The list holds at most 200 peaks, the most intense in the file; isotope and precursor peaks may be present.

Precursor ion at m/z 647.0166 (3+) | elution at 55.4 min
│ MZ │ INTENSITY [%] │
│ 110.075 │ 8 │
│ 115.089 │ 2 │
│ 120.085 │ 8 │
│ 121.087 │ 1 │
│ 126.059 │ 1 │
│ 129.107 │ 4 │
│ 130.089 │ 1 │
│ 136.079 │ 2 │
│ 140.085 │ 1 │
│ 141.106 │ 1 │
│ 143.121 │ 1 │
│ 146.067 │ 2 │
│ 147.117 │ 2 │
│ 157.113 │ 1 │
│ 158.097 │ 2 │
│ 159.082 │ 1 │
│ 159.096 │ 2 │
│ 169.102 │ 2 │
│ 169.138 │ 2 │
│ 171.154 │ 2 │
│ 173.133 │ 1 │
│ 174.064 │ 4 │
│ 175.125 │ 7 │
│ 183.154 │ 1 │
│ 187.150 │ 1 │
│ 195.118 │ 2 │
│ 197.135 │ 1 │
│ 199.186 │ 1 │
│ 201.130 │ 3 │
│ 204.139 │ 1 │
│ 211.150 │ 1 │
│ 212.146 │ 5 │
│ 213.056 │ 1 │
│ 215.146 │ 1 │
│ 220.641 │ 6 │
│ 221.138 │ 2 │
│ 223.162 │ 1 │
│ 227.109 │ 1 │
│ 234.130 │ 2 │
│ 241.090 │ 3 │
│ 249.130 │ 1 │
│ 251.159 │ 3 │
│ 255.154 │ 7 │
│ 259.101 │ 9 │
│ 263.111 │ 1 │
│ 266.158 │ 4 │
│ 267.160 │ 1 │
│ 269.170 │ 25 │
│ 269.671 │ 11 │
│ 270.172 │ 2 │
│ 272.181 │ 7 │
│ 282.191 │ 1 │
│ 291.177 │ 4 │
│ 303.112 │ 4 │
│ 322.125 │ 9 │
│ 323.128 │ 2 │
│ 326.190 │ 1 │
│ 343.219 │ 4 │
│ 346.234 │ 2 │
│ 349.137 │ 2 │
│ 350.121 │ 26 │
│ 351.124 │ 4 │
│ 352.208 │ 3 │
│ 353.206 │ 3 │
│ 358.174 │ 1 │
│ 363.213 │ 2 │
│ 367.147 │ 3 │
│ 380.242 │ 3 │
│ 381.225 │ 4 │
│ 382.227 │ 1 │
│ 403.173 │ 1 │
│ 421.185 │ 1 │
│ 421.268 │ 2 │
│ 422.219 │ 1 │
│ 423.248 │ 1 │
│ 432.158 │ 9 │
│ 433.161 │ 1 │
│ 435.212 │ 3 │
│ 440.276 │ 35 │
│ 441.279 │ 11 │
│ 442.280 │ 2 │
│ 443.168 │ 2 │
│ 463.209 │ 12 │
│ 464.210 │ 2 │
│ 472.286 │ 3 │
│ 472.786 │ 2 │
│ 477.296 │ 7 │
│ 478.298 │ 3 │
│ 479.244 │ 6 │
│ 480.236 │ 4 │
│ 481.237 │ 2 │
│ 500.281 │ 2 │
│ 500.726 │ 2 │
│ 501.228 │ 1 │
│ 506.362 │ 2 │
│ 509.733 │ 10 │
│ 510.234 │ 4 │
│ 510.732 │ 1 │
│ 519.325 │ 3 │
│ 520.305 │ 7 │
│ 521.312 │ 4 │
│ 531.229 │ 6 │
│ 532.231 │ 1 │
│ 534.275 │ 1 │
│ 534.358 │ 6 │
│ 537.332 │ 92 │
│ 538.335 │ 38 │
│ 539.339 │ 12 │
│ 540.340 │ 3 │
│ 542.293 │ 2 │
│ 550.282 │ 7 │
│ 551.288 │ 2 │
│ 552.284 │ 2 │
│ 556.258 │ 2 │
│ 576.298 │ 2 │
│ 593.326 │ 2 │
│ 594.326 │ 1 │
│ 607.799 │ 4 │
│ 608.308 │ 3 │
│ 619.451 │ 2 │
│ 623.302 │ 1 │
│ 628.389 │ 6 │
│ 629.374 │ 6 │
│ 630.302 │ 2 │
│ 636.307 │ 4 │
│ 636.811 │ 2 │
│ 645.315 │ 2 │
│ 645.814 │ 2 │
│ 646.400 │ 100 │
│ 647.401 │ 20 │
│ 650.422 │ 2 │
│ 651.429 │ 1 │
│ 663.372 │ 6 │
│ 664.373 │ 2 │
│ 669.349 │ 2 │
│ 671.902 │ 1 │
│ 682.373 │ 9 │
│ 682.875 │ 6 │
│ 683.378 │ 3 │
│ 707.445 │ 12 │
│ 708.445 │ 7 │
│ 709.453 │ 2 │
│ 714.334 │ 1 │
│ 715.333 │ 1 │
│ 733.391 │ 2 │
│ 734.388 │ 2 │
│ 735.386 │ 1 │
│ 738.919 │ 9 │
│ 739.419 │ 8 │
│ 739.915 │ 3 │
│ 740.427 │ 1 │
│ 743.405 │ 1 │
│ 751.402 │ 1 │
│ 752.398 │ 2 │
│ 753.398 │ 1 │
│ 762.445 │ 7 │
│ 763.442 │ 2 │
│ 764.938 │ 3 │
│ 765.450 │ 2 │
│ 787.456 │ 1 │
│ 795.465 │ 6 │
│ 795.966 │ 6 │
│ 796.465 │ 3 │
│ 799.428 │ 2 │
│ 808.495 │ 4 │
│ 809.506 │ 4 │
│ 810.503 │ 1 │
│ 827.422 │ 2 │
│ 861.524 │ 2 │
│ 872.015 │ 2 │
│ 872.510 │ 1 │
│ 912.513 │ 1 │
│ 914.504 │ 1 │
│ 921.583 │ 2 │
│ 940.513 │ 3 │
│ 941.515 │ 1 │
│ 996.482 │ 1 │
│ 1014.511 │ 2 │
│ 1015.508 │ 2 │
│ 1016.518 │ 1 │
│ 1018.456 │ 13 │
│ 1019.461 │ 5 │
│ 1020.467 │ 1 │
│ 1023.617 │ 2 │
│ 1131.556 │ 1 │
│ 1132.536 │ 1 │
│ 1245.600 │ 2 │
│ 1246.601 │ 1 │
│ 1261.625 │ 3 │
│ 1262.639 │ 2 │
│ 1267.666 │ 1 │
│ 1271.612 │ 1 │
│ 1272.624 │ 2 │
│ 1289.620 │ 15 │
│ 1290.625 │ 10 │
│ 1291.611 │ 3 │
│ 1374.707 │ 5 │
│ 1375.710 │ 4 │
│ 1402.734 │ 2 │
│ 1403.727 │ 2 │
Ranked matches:
1) DN[Deamidated]NLLGKFDLTGIPPAPR (20%)
2) DNN[Deamidated]LLGKFDLTGIPPAPR (15%)
Neutral mass: 1938.028 Da
Peak labels (top candidate):
912.51	y17^2
1131.56	b10
1289.62	b12 +TG
645.32	b12^2
1402.73	b13 +I
607.80	b11-H2O^2
1271.61	b12-H2O
1272.62	b12-NH3
636.31	b12-H2O^2
636.81	b12-H2O^2 M+1
645.81	b12^2 M+1
1290.63	b12 M+1
1403.73	b13 M+1

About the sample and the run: Sample origin: Homo sapiens. The proteins had been digested by trypsin. Frag. method: HCD.